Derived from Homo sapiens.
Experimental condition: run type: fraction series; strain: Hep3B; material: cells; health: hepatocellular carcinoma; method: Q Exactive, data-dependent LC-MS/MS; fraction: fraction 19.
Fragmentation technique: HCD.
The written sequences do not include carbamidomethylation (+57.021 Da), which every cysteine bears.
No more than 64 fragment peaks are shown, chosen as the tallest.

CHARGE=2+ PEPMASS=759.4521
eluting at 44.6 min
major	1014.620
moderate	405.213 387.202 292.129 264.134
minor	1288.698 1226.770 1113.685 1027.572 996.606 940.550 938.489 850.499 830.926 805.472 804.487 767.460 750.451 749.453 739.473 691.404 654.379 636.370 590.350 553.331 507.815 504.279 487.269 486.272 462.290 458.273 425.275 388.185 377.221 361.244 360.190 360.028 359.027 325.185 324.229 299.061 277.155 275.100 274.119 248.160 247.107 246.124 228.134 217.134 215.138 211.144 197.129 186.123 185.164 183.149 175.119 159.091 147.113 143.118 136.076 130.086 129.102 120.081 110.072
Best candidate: QYLVPILTQTLTK
ID confidence: 99%
Other possibilities: none in contention
PTMs: none
Calculated mass: 1516.8865 Da
Precursor error: +2.1 ppm
Cleavages seen: 10 of 12
Protein: Importin subunit beta-1 (KPNB1, Q14974)
Protein positions: 320-332
Protein's organism: Homo sapiens
Order taken from the database: Q1-Y2, P5-I6
Peaks accounted for:
- 129.10: y1-H2O+
- 130.09: y1-NH3+
- 136.08: Y immonium
- 147.11: y1+
- 183.15: int PI-CO
- 197.13: int VP
- 211.14: int PI
- 215.14: int LT
- 248.16: y2+
- 264.13: a2+
- 274.12: b2-H2O+
- 275.10: b2-NH3+
- 277.16: int YL
- 292.13: b2+
- 324.23: int PIL
- 361.24: y3+
- 377.22: a3+
- 387.20: b3-H2O+
- 388.19: b3-NH3+
- 405.21: b3+
- 425.28: int PILT
- 462.29: y4+
- 486.27: b4-H2O+
- 504.28: b4+
- 507.82: y9++
- 553.33: int PILTQ
- 590.35: y5+
- 654.38: int PILTQT
- 691.40: y6+
- 750.45: precursor-H2O++
- 804.49: y7+
- 996.61: y9-H2O+
- 1014.62: y9+
- 1113.69: y10+
- 1226.77: y11+